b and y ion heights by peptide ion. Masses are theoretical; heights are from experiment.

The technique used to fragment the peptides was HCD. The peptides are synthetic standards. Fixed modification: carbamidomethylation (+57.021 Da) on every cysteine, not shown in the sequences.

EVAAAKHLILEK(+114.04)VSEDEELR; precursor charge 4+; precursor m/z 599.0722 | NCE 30
175.119	9	y(1)
229.118	18	b(2)
288.203	19	y(2)
300.155	4	b(3)
410.737	1	b(8)^2
417.246	13	y(3)
439.199	4	y(7)^2
467.279	5	b(9)^2
546.288	24	y(4)
588.343	8	b(11)^2
609.802	10	y(9)^2
661.315	48	y(5)
674.323	8	y(10)^2
675.032	4	y(16)^3
698.711	9	y(17)^3
722.390	33	y(18)^3
730.865	26	y(11)^2
755.413	5	y(19)^3
787.407	9	y(12)^2
790.358	34	y(6)
802.462	12	b(14)^2
820.468	3	b(8)
877.390	100	y(7)
912.479	4	y(14)^2
976.458	28	y(8)
1218.596	4	y(9)

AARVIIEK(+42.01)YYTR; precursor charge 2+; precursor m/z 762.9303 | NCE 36
143.081	28	b(2)
175.119	67	y(1)
276.167	6	y(2)
299.183	50	b(3)
398.251	7	b(4)
462.287	9	b(8)^2
511.335	9	b(5)
602.293	9	y(4)
624.419	9	b(6)
691.893	8	y(10)^2
753.462	51	b(7)
772.399	57	y(5)
901.441	65	y(6)
923.567	54	b(8)
1014.525	99	y(7)
1086.631	44	b(9)
1127.609	100	y(8)
1226.678	85	y(9)
1249.694	8	b(10)
1350.742	7	b(11)

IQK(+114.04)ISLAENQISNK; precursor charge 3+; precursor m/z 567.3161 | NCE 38
147.113	22	y(1)
242.150	34	b(2)
242.648	1	b(3)^2
261.156	36	y(2)
342.706	2	b(5)^2
348.188	100	y(3)
461.272	46	y(4)
484.288	30	b(3)
589.330	14	y(5)
597.372	7	b(4)
684.404	11	b(5)
703.373	28	y(6)
720.396	3	b(12)^2
832.416	20	y(7)
868.525	2	b(7)
903.453	19	y(8)
997.568	1	b(8)
1016.537	4	y(9)
1103.569	9	y(10)
1216.653	2	y(11)

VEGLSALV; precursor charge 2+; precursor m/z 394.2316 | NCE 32
118.086	75	y(1)
229.118	100	b(2)
486.256	7	b(5)
557.293	14	b(6)
559.345	20	y(6)
670.377	9	b(7)
688.388	7	y(7)

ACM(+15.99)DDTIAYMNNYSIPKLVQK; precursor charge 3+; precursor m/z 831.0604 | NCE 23
147.113	7	y(1)
232.075	74	b(2)
275.171	14	y(2)
356.739	7	y(6)^2
374.240	7	y(3)
379.110	14	b(3)
456.797	2	y(8)^2
487.324	7	y(4)
494.137	14	b(4)
538.329	7	y(9)^2
595.351	5	y(10)^2
609.164	19	b(5)
652.372	19	y(11)^2
710.212	14	b(6)
712.472	67	y(6)
717.892	26	y(12)^2
799.424	49	y(13)^2
825.556	7	y(7)
834.943	86	y(14)^2
891.485	42	y(15)^2
894.333	19	b(8)
912.588	30	y(8)
942.008	33	y(16)^2
999.522	23	y(17)^2
1057.035	49	y(18)^2
1075.651	12	y(9)
1130.553	100	y(19)^2
1188.437	2	b(10)
1189.694	7	y(10)
1303.737	9	y(11)
1434.777	7	y(12)
1668.878	5	y(14)

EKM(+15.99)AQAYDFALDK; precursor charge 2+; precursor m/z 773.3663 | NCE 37
147.113	48	y(1)
258.145	19	b(2)
262.140	100	y(2)
375.224	59	y(3)
405.180	25	b(3)
446.261	49	y(4)
476.217	5	b(4)
586.258	9	b(10)^2
593.329	62	y(5)
604.276	8	b(5)
675.313	3	b(6)
708.356	35	y(6)
708.845	4	y(12)^2
871.420	43	y(7)
942.457	57	y(8)
953.403	8	b(8)
1070.515	19	y(9)
1100.472	1	b(9)
1141.552	37	y(10)
1288.588	6	y(11)

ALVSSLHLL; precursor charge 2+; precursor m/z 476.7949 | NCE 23
132.102	3	y(1)
185.128	69	b(2)
245.186	2	y(2)
284.197	16	b(3)
371.229	3	b(4)
382.245	7	y(3)
384.734	20	y(7)^2
441.276	3	y(8)^2
495.329	4	y(4)
582.361	15	y(5)
669.393	79	y(6)
768.461	100	y(7)
881.545	1	y(8)

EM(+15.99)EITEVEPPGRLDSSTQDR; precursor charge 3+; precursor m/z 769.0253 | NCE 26
175.119	4	y(1)
277.085	8	b(2)
406.128	8	b(3)
519.212	4	b(4)
616.305	4	y(11)^2
664.831	86	y(12)^2
693.316	4	y(6)
729.353	42	y(13)^2
749.302	1	b(6)
778.887	31	y(14)^2
843.408	32	y(15)^2
848.371	3	b(7)
893.932	100	y(16)^2
950.474	21	y(17)^2
977.413	1	b(8)
1014.995	26	y(18)^2

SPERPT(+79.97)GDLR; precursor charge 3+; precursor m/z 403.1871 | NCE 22
185.092	3	b(2)
235.622	1	b(4)^2
288.203	11	y(2)
403.230	100	y(3)
447.713	3	y(7)^2
460.251	2	y(4)
460.679	2	b(8)^2
470.236	1	b(4)
512.235	17	y(8)^2
560.761	14	y(9)^2

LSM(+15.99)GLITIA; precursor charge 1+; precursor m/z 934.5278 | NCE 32
201.123	4	b(2)
203.139	3	y(2)
348.159	9	b(3)
405.180	100	b(4)
518.264	96	b(5)
631.348	20	b(6)
732.396	16	b(7)

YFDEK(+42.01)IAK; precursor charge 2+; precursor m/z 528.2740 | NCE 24
147.113	5	y(1)
218.150	6	y(2)
311.139	21	b(2)
331.234	3	y(3)
426.166	4	b(3)
446.742	5	y(7)^2
501.340	5	y(4)
630.382	9	y(5)
725.314	2	b(5)
745.409	100	y(6)
838.398	2	b(6)
892.477	34	y(7)
909.435	2	b(7)

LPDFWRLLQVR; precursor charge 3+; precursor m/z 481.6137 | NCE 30
175.119	4	y(1)
211.144	3	b(2)
402.246	3	y(3)
485.801	5	y(7)^2
515.330	2	y(4)
559.335	36	y(8)^2
616.849	60	y(9)^2
628.414	2	y(5)
665.375	100	y(10)^2

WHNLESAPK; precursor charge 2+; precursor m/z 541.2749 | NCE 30
147.113	31	y(1)
244.166	85	y(2)
315.203	8	y(3)
324.146	72	b(2)
402.235	19	y(4)
438.188	10	b(3)
448.235	98	y(8)^2
531.277	14	y(5)
644.361	15	y(6)
680.315	15	b(5)
758.404	100	y(7)
838.384	15	b(7)
895.463	20	y(8)